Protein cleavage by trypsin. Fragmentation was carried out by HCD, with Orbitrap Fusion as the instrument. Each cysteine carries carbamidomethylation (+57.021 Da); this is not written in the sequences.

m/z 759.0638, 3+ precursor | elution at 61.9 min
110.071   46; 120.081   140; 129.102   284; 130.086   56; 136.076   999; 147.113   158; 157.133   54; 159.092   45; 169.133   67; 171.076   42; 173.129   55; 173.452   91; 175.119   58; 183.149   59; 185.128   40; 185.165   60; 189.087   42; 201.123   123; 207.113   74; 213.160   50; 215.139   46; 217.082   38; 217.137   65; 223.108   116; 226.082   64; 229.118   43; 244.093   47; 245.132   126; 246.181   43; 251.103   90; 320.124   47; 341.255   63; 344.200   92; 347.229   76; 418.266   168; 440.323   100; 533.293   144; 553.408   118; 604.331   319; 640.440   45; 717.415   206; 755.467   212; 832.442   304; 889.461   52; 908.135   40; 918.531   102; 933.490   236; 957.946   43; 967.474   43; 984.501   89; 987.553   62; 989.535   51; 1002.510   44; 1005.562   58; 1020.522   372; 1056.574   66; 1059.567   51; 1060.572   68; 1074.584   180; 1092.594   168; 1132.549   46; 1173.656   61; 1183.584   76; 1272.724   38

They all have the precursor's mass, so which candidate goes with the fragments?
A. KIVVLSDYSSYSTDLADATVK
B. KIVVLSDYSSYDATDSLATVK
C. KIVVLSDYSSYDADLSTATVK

Answer: A (KIVVLSDYSSYSTDLADATVK).

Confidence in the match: almost certain
Matched peaks:
  129.102 y1-H2O
  130.086 y1-NH3
  136.076 Y immonium
  147.113 y1
  157.133 internal LA-CO
  171.076 internal ST-H2O
  185.128 internal LA
  185.165 internal IV-CO
  189.087 internal ST
  201.123 y4-NH3 2+
  213.160 internal IV
  217.082 internal TD
  223.108 internal YS-CO
  229.118 internal DL
  246.181 y2
  251.103 internal YS
  341.255 b3
  347.229 y3
  418.266 y4
  440.323 b4
  533.293 y5
  553.408 b5
  604.331 y6
  640.440 b6
  717.415 y7
  755.467 b7
  832.442 y8
  918.531 b8
  933.490 y9
  987.553 b9-H2O
  1002.510 y10-H2O
  1005.562 b9
  1020.522 y10
  1074.584 b10-H2O
  1092.594 b10
  1183.584 y11